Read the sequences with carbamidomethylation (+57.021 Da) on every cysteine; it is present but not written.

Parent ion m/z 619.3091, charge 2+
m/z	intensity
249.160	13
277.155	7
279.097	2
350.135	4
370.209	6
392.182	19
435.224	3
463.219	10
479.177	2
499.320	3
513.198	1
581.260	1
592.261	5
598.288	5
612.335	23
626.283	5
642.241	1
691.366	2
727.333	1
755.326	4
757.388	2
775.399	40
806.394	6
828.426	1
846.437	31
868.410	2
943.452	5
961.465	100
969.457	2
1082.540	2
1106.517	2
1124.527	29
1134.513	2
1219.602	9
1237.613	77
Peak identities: 249.16 = a2, 277.16 = b2, 279.10 = YD internal, 350.14 = YDA internal, 370.21 = y2, 392.18 = b3, 435.22 = a4, 463.22 = b4, 479.18 = DAYE internal, 513.20 = YDAY internal, 598.29 = a5, 612.34 = y4, 626.28 = b5, 727.33 = a6, 755.33 = b6, 757.39 = y5-18, 775.40 = y5, 828.43 = y6-18, 846.44 = y6, 868.41 = b7, 943.45 = y7-18, 961.47 = y7, 1082.54 = b8, 1106.52 = y8-18, 1124.53 = y8, 1237.61 = precursor
Rank 1: LYDAYELK[hydroxyisobutyryl]H (high)
PTMs: hydroxyisobutyrylation on K8
Calculated mass: 1236.6027 Da
Observed mass: 1236.604 Da
Cleavage: one end was not made by the enzyme

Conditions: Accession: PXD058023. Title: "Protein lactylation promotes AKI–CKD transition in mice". The sample was prepared from Mus musculus. Sample conditions: material: kidney. The proteins had been digested by trypsin. Note that the instrument was timsTOF Pro. Peaks come from MaxQuant's processed lists, in which most multiply charged fragments are given as 1+.